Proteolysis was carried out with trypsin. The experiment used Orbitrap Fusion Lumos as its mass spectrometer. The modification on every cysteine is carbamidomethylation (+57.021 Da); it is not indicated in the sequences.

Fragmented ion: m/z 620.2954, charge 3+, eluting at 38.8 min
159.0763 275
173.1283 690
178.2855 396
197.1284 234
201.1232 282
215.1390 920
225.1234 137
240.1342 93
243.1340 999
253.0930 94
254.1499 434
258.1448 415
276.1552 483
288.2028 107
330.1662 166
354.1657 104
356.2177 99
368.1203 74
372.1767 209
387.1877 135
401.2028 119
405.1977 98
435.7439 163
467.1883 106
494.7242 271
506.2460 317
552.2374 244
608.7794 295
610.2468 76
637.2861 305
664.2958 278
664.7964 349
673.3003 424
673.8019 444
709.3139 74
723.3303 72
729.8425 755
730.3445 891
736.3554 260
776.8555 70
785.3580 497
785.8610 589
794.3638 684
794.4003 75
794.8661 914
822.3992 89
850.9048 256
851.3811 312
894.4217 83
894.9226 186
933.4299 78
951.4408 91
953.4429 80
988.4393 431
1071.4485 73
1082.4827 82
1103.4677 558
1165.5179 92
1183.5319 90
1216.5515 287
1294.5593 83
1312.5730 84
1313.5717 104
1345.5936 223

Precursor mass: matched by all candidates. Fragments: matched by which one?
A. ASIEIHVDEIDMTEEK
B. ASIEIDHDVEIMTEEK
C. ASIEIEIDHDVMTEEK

Option C: ASIEIEIDHDVMTEEK. Series b and y, matched ions: 12 for A, 12 for B and 20 for C.

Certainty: 99%
Identified fragments: 159.0763: b2; 173.1283: internal SI-CO; 201.1232: internal SI; 215.1390: internal IE-CO; 225.1234: internal IE-H2O; 243.1340: internal IE; 253.0930: internal DH; 254.1499: b3-H2O; 258.1448: y2-H2O; 276.1552: y2; 330.1662: internal SIE; 354.1657: internal EIE-H2O; 356.2177: internal IEI; 368.1203: internal DHD; 372.1767: internal EIE; 387.1877: y3-H2O; 401.2028: b4; 405.1977: y3; 467.1883: internal DHDV; 494.7242: y8^2; 506.2460: y4; 552.2374: y9^2; 608.7794: y10^2; 637.2861: y5; 664.2958: y11-H2O^2; 664.7964: y11-H2O^2+i; 673.3003: y11^2; 673.8019: y11^2+i; 729.8425: y12^2; 730.3445: y12^2+i; 736.3554: y6; 785.3580: y13-H2O^2; 785.8610: y13-H2O^2+i; 794.3638: y13^2; 794.8661: y13^2+i; 850.9048: y14^2; 851.3811: y7; 894.4217: y15^2; 988.4393: y8; 1103.4677: y9; 1216.5515: y10; 1345.5936: y11